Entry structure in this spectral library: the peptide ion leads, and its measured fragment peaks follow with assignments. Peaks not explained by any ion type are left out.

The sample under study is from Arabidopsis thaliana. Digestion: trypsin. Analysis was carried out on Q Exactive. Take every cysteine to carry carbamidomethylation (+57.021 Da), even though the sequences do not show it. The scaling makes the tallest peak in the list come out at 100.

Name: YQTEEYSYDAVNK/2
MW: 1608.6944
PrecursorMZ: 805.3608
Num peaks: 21
129.103 13 y1-H2O
136.077 100 immonium Y
147.113 6 y1
244.132 6 y2-NH3
261.157 24 y2
275.103 20 b2-NH3
292.131 40 b2
342.133 4 internal-TEE-H2O
360.145 7 internal-TEE
360.229 7 y3
366.135 4 internal-SYD
393.179 7 b3
431.265 17 y4
437.172 4 internal-SYDA
546.293 13 y5
709.359 8 y6
796.389 20 y7
959.450 18 y8
1088.499 15 y9
1217.540 10 y10
1318.588 28 y11
Confidence: 0.99

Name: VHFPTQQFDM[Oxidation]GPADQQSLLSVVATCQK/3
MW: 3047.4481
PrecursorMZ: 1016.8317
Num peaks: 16
120.082 100 immonium F
129.103 72 y1-H2O
147.113 52 y1
237.136 30 b2
384.205 39 b3
435.202 42 y3
536.253 51 y4
607.291 72 y5
706.360 54 y6
805.420 30 y7
838.415 26 b7
892.465 74 y8
1005.546 55 y9
1083.491 76 b9-NH3
1205.670 37 y11
1304.571 28 b11
Confidence: 0.99

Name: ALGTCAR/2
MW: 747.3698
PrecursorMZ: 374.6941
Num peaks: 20
133.044 2 immonium C(cam)
157.135 64 a2
158.093 2 y1-NH3
175.120 10 y1
185.129 8 b2
229.131 1 y2-NH3
232.075 1 internal-CA
246.159 2 y2
254.121 1 y4(2+)
273.628 2 y5-H2O(2+)
301.097 3 internal-GTC-H2O
319.107 1 internal-GTC
330.169 4 y6-H2O(2+)
389.162 5 y3-NH3
406.188 7 y3
507.238 8 y4
546.250 14 y5-H2O
564.259 100 y5
659.337 1 y6-H2O
677.341 4 y6
Confidence: 0.99

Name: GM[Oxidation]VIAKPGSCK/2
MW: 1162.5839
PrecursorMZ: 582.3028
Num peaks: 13
129.103 56 y1-H2O
130.088 17 y1-NH3
141.067 14 b2-CH4SO
147.114 29 y1
205.065 70 b2
240.137 12 b3-CH4SO
304.130 29 b3
530.242 11 y5-H2O
548.253 100 y5
676.349 23 y6
747.386 38 y7
860.468 37 y8
959.546 16 y9
Confidence: 0.99

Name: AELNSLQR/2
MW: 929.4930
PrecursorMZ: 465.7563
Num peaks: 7
173.093 79 a2
175.120 78 y1
201.088 82 b2
303.178 31 y2
503.296 51 y4
617.340 100 y5
730.425 98 y6
Confidence: 0.99